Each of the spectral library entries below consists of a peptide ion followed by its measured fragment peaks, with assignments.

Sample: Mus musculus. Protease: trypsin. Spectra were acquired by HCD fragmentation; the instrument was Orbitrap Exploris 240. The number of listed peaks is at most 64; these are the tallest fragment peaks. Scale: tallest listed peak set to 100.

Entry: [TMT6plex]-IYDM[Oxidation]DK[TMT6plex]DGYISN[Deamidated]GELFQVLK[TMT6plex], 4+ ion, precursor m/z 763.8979
110.07	6	?
120.08	71	imm(F)
136.07	9	imm(Y)
165.10	9	?
183.11	5	?
228.10	11	?
230.17	23	tag ion
233.16	4	?
276.13	9	internal FQ
302.09	7	internal N[Deamidated]GE
343.25	6	b1
349.74	5	?
376.27	57	y1
389.12	7	internal SN[Deamidated]GE
489.35	100	y2
502.21	3	?
588.42	49	y3
588.82	5	?
589.31	4	?
597.83	4	?
620.83	11	b6^2
621.33	22	b3
645.85	4	?
646.34	27	?
674.85	4	?
678.34	29	b7^2
698.47	4	y4-18
699.45	16	y4-17
706.85	12	b8^2
710.37	6	?
716.47	28	y4
721.39	6	?
742.39	13	?
756.38	9	?
766.90	8	?
767.39	16	?
774.38	6	?
788.38	22	b9^2
798.92	6	?
812.92	10	?
816.43	4	?
819.39	9	b5-64
830.92	5	?
844.92	19	b10^2
856.43	5	?
863.54	9	y5
866.44	5	?
879.43	5	b11-18^2
883.39	6	b5
888.43	5	b11^2
910.97	4	?
913.95	17	?
942.46	7	?
945.95	9	b12^2
974.46	4	b13^2
992.98	4	?
993.48	7	?
1006.98	20	?
1024.98	7	?
1026.66	4	?
1038.98	27	b14^2
1063.52	6	?
1082.02	6	?
1095.52	6	b15^2
ID confidence: 98%

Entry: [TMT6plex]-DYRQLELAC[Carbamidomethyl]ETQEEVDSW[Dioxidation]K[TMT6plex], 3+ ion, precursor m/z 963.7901
133.04	14	imm(C(cam))
175.12	25	?
230.17	95	tag ion
248.18	53	?
343.25	20	?
345.19	42	b1
376.27	36	y1
432.22	13	?
442.32	14	?
503.77	16	?
517.77	41	b6^2
574.31	25	b7^2
577.31	39	y2-17
586.32	18	?
594.34	21	y2
609.83	27	b8^2
617.83	67	?
631.83	58	?
644.34	13	?
674.37	39	?
675.84	34	?
681.37	99	y3
688.37	36	?
689.84	26	b9^2
690.34	29	b9^2 13C
721.32	15	?
737.90	28	?
740.36	28	?
754.36	41	b10^2
775.38	21	b4-17
788.42	16	?
791.39	13	?
795.88	18	b11-18^2
796.39	100	y4
804.89	22	b11^2
813.40	17	?
854.92	12	?
868.91	24	b12^2
873.46	15	?
888.46	13	b5-17
895.46	48	y5
933.43	25	b13^2
997.95	12	b14^2
998.46	18	b14^2 13C
1017.50	28	b6-17
1024.50	42	y6
1034.53	24	b6
1127.47	19	?
1130.59	13	b7-17
1135.53	15	y7-18
1147.61	12	b7
1153.54	31	y7
1190.66	13	a8
1201.62	12	b8-17
1218.65	16	b8
1228.52	12	?
1264.57	15	y8-17
1273.59	13	?
1281.60	13	y8
1315.55	22	?
1367.13	21	?
1416.60	38	?
1479.72	13	?
1515.66	20	?
ID confidence: 90%